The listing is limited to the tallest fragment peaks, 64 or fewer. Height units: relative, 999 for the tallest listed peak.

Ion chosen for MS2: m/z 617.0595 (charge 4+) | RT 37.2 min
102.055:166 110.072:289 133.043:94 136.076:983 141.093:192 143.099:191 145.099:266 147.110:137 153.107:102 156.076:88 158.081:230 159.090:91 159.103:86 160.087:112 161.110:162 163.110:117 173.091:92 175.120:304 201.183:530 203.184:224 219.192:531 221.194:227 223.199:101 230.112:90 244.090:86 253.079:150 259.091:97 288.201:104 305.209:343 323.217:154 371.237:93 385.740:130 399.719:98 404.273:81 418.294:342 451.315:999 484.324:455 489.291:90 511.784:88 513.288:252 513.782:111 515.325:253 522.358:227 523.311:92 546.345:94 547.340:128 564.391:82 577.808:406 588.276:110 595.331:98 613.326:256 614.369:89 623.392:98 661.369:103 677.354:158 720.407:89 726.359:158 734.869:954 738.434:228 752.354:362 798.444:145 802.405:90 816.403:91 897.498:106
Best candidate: TQMNIVEAEEMC(+57.02)PEK(+304.21)PVR, 60%; else other, 40%
Observed mass: 2464.209 Da
Labelled peaks:
102.055 166 immonium E
110.072 289 none
133.043 94 immonium C(cam)
136.076 983 none
141.093 192 none
143.099 191 none
145.099 266 none
147.110 137 none
153.107 102 none
156.076 88 none
158.081 230 none
159.090 91 none
159.103 86 none
160.087 112 none
161.110 162 none
163.110 117 none
173.091 92 none
175.120 304 y1
201.183 530 none
203.184 224 none
219.192 531 none
221.194 227 none
223.199 101 none
230.112 90 b2
244.090 86 none
253.079 150 none
259.091 97 none
288.201 104 none
305.209 343 whole tag
323.217 154 none
371.237 93 y3
385.740 130 none
399.719 98 none
404.273 81 none
418.294 342 none
451.315 999 none
484.324 455 none
489.291 90 none
511.784 88 none
513.288 252 none
513.782 111 none
515.325 253 y6^2
522.358 227 none
523.311 92 none
546.345 94 none
547.340 128 none
564.391 82 none
577.808 406 none
588.276 110 b5
595.331 98 y7^2
613.326 256 none
614.369 89 none
623.392 98 none
661.369 103 none
677.354 158 none
720.407 89 none
726.359 158 none
734.869 954 none
738.434 228 none
752.354 362 none
798.444 145 none
802.405 90 none
816.403 91 b7
897.498 106 none

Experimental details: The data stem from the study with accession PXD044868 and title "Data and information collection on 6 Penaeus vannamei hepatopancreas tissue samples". Organism: Penaeus vannamei. Conditions of this sample: material: hepatopancreas; treatment: white spot syndrome virus infection; time: 12 h post infection. Digestion protease: trypsin. Instrument for these spectra: Q Exactive HF.